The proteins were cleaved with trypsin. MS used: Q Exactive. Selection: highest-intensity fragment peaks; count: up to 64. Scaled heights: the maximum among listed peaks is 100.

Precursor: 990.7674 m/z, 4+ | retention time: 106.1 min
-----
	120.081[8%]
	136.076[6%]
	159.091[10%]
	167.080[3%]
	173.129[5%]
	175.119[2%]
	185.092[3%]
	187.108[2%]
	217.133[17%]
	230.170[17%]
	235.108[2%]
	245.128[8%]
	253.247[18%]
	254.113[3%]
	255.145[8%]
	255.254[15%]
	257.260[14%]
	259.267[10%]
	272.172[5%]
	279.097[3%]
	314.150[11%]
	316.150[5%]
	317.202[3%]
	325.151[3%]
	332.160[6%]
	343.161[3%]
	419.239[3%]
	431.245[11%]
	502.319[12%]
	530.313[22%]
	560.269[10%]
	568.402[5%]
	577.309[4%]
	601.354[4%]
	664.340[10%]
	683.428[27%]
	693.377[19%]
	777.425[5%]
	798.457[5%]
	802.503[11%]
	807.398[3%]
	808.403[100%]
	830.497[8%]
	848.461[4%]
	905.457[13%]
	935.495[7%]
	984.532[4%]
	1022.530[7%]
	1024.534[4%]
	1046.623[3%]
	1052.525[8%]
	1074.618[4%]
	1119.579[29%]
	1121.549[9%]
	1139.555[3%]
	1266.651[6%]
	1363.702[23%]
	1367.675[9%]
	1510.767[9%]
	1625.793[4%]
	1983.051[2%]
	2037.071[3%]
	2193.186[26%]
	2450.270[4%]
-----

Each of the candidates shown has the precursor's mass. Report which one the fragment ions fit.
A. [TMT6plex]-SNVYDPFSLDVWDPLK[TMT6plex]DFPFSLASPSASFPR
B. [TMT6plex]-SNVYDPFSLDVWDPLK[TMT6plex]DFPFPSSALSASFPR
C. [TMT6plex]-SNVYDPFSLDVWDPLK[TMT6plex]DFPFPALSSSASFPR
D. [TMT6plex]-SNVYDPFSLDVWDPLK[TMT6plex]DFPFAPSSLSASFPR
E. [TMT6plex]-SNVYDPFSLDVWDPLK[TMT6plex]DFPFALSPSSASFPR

[TMT6plex]-SNVYDPFSLDVWDPLK[TMT6plex]DFPFPSSALSASFPR, labeled B.

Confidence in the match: 0.99
Peak assignments:
120.081  Imm-F
136.076  Imm-Y
159.091  Imm-W
167.080  internal PS-H2O
175.119  y1
185.092  internal PS
230.170  whole tag
235.108  internal FS
245.128  y4-NH3²⁺
255.145  y2-NH3
272.172  y2
279.097  internal YD
314.150  internal PFS-H2O
316.150  internal SLD
317.202  b1
332.160  internal PFS
343.161  internal PSSA
419.239  y3
431.245  b2
502.319  a3
530.313  b3
560.269  internal PFSLD
568.402  internal PLK[TMT6plex]
577.309  y5
664.340  y6
683.428  internal DPLK[TMT6plex]
693.377  b4
777.425  y7
808.403  b5
830.497  internal PLK[TMT6plex]DF
848.461  y8
905.457  b6
935.495  y9
1022.530  y10
1024.534  a7
1052.525  b7
1119.579  y11
1121.549  b8-H2O
1139.555  b8
1266.651  y12
1363.702  y13
1367.675  b10
1510.767  y14
1625.793  y15
1983.051  y16
2193.186  y18
2450.270  b17